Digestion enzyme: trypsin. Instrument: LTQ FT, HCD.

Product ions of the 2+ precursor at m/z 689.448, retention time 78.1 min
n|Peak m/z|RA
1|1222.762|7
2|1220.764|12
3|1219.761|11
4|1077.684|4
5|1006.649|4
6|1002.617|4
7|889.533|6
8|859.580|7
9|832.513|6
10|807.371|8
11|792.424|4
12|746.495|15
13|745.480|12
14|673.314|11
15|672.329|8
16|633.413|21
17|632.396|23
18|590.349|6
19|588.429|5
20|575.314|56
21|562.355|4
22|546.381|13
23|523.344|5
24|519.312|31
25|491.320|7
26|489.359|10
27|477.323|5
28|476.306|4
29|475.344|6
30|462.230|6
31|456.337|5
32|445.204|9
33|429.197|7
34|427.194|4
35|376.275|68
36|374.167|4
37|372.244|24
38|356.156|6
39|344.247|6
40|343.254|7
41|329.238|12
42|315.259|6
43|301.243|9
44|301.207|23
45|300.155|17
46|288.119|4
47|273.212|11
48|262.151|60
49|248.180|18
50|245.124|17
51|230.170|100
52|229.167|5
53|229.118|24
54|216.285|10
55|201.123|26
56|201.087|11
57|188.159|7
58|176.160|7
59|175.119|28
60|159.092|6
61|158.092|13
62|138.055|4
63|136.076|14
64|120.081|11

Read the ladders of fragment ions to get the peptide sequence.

With a charge of 2+, the precursor at m/z 689.448 amounts to 1376.881 Da as a neutral molecule.

y series, C-terminal residue first, counted from water plus a proton (19.018):
y1 376.275: +357.257 = K(+229.16)
y2 489.359: +113.084 = L/I
y3 546.381: +57.022 = G
y4 633.413: +87.032 = S
y5 746.495: +113.082 = L/I
y6 859.580: +113.085 = L/I
y7 1006.649: +147.069 = F
y8 1077.684: +71.035 = A
The last y ion falls 300.20 short of MH+, which corresponds to A with the terminal +229.16

The b ions, taken from the N-terminus, build up from a proton (1.007):
b1 301.207: +300.200 = A with the terminal +229.16
b2 372.244: +71.037 = A
b3 519.312: +147.068 = F
b4 632.396: +113.084 = L/I
b5 745.480: +113.084 = L/I
b6 832.513: +87.033 = S
b7 889.533: +57.020 = G
b8 1002.617: +113.084 = L/I
Interval from the last b ion to the full peptide (MH+ less H2O): 357.26 = K(+229.16)

The matching sequence is [+229.1629]-AAFLLSGIK[+229.1629], which has a calculated mass of 1376.880 Da. The ladders do not distinguish L from I.

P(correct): 99%
What each peak is:
mz,ion
376.28,y1
489.36,y2
546.38,y3
633.41,y4
746.50,y5
859.58,y6
1006.65,y7
1077.68,y8
301.21,b1
372.24,b2
519.31,b3
632.40,b4
745.48,b5
832.51,b6
889.53,b7
1002.62,b8
273.21,a1
344.25,a2
491.32,a3
120.08,imm F
230.17,cleaved tag